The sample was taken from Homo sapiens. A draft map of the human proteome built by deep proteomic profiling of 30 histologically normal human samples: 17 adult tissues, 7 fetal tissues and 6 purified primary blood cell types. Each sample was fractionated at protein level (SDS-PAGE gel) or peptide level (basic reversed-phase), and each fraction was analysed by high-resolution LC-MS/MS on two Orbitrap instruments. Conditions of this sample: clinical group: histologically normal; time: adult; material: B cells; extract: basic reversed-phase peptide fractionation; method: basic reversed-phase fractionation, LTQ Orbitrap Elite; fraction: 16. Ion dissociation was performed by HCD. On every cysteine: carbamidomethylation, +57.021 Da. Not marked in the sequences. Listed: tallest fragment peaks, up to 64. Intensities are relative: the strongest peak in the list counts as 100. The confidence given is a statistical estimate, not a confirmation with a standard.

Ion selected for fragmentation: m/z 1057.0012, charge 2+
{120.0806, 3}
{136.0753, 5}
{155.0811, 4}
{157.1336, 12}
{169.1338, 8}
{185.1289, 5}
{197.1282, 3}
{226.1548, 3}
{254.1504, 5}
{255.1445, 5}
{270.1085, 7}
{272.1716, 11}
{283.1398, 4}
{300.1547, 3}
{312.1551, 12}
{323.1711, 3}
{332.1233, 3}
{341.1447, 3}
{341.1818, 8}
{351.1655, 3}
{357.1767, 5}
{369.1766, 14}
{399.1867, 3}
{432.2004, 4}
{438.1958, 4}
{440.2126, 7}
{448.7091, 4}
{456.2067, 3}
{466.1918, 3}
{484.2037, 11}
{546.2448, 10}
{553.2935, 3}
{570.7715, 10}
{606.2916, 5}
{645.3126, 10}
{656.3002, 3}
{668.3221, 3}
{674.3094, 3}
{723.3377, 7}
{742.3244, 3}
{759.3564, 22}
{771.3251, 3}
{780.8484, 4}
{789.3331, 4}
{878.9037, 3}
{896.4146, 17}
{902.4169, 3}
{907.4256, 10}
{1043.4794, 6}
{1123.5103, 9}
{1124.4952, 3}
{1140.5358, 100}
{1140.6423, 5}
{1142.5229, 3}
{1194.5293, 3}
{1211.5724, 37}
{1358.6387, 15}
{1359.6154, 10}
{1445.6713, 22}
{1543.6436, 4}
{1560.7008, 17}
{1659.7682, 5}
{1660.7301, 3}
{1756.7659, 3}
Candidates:
- AIDGPVDSFAPFHNVNCPR, probability 99%
Mods: only the fixed ones; Formula: C93H137N27O28S; Calculated mass: 2111.9847 Da; Matched intensity: 79%; Organism: Homo sapiens
Fragment assignments:
- y9+, 1140.5358
- y10+, 1211.5724
- y6+, 759.3564
- y12+, 1445.6713
- y13+, 1560.7008
- y7+, 896.4146
- y11+, 1358.6387
- internal-DGPV, 369.1766
- internal-PVD, 312.1551
- a2+, 157.1336
- y2+, 272.1716
- y4+, 546.2448
- y9++, 570.7715
- y5+, 645.3126
- y16++, 907.4256
- y9-NH3+, 1123.5103
- internal-PV-CO, 169.1338
- y12++, 723.3377
- internal-DGP, 270.1085
- y8+, 1043.4794
- y14+, 1659.7682
- b2+, 185.1289
- internal-GPV, 254.1504
- b4+, 357.1767
- y10++, 606.2916
- y2-NH3+, 255.1445
- y13++, 780.8484
- internal-GP, 155.0811
- y3+, 432.2004
- b9+, 902.4169
- b3+, 300.1547
- internal-PV, 197.1282
- y6-NH3+, 742.3244
- b7+, 668.3221
- b6+, 553.2935
- immonium F, 120.0806
- internal-PVDS, 399.1867